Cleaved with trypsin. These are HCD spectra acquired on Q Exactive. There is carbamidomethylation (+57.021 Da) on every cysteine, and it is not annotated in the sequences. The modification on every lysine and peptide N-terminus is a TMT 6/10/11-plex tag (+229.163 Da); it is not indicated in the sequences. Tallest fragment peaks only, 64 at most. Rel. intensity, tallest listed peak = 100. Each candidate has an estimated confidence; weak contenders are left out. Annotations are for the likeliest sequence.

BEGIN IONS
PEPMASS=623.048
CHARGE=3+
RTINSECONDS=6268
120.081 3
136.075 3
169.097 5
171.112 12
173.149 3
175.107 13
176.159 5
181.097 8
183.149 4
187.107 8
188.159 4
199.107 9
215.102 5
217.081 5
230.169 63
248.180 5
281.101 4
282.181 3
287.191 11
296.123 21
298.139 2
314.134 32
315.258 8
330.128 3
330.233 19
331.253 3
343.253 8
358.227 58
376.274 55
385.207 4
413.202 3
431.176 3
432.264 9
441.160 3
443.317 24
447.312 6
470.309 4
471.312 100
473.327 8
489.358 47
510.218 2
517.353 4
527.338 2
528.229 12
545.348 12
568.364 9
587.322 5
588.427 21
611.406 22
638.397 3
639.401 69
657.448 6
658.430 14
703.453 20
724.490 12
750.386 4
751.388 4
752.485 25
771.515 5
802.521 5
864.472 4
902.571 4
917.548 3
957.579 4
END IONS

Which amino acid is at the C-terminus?
Lysine (K)

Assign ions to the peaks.
immonium F: 120.08
cleaved tag: 230.17
internal PLA: 282.18
a1: 330.23
b1: 358.23
y1: 376.27
a2: 443.32
y2: 447.31
b2: 471.31
b3: 568.36
y4: 657.45

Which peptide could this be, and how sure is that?
QLPNFPRQPLAK
Posterior probability: 99%
Close rivals: none close